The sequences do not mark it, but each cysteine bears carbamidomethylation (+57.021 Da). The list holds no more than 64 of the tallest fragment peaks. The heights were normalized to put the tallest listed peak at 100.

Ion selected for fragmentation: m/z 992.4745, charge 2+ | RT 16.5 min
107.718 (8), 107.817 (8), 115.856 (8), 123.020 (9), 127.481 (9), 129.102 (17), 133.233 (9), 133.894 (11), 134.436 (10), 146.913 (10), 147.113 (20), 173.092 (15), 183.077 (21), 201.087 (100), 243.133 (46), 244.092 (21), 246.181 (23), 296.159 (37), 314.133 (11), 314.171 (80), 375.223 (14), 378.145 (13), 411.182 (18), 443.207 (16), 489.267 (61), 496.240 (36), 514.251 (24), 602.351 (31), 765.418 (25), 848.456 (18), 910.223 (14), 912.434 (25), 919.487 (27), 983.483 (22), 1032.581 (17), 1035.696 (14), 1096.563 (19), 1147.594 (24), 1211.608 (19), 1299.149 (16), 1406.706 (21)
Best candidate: EALEAMQDLAM[Oxidation]YINEVK - 0.99
Chemical formula: C85H138N20O30S2
Mass error: +0.8 ppm
Bond coverage: 13 of 16
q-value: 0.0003
Observed mass: 1982.934 Da
Order not fixed by the main ion series: E1-A2, M6-Q7, A10-M11
Peak labels: {"129.102": "y_1-H2O", "147.113": "y_1", "173.092": "a_2", "183.077": "b_2-H2O", "201.087": "b_2", "243.133": "internal LE", "244.092": "internal QD", "246.181": "y_2", "296.159": "b_3-H2O", "314.171": "b_3", "375.223": "y_3", "443.207": "b_4", "489.267": "y_4", "496.240": "b_5-H2O", "514.251": "b_5", "602.351": "y_5", "765.418": "y_6", "848.456": "y_7-CH4SO", "919.487": "y_8-CH4SO", "983.483": "y_8", "1096.563": "y_9", "1147.594": "y_10-CH4SO", "1211.608": "y_10", "1406.706": "y_12-CH4SO"}

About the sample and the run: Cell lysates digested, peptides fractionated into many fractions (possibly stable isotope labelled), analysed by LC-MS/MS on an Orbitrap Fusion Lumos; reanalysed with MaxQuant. Sample conditions: material: cells. Digestion enzyme: trypsin. Instrument used: Orbitrap Fusion Lumos.